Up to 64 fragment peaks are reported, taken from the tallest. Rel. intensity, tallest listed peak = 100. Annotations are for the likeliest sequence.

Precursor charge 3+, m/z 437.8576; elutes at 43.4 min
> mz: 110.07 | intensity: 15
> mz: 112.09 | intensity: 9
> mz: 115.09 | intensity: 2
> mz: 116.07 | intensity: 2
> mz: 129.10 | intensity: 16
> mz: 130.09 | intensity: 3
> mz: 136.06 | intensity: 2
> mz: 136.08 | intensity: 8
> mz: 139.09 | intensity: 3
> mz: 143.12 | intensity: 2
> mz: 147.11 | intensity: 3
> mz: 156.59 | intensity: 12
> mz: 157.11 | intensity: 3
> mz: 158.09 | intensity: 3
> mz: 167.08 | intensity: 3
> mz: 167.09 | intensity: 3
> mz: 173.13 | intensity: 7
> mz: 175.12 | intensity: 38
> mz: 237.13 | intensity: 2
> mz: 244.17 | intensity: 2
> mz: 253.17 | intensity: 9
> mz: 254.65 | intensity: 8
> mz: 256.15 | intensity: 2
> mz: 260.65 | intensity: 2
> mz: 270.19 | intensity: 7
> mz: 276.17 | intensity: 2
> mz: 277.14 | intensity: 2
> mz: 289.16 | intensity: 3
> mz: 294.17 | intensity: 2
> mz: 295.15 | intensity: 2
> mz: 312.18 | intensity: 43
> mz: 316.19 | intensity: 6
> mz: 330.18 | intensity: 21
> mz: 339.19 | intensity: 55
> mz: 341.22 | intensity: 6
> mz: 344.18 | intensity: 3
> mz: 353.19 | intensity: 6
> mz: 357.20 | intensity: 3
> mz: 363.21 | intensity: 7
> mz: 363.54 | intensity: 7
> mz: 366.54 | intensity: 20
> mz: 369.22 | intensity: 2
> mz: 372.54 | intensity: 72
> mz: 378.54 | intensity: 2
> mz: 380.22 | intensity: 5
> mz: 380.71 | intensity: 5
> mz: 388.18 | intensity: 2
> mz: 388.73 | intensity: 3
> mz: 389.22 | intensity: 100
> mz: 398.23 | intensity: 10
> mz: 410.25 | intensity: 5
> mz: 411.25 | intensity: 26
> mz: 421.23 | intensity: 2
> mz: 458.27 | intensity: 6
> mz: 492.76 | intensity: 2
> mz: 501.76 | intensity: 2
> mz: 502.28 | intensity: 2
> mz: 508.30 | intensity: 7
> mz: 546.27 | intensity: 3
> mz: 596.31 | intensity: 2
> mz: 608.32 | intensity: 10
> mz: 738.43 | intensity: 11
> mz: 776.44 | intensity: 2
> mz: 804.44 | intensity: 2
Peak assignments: 175.12 = y1, 312.18 = y2, 156.59 = y2 2+, 411.25 = y3, 508.30 = y4, 254.65 = y4 2+, 270.19 = b2, 157.11 = y1-H2O, 158.09 = y1-NH3, 294.17 = y2-H2O, 295.15 = y2-NH3, 289.16 = y5-H3PO4 2+, 253.17 = b2-NH3, 410.25 = b4-H3PO4, 110.07 = immonium H, 112.09 = immonium R-NH3
Putative peptide: LRAS(+79.97)ES(+79.97)PVHR
ID confidence: near certain
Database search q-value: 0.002
Source protein: Polyisoprenoid diphosphate/phosphate phosphohydrolase PLPP6 (PLPP6, Q8IY26)
Position in protein: 58-67
Organism: Homo sapiens
Residues whose order the peaks leave open: L1-R2, A3-S6

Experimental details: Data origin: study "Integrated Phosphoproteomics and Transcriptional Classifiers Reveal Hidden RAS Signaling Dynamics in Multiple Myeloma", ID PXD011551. Sample species: Homo sapiens. Recorded for this sample: health: multiple myeloma; strain: AMO-1; extract: phosphopeptide enrichment (Fe3+-IMAC). The peptides result from digestion with trypsin. Instrument: Q Exactive Plus (fragmentation by HCD).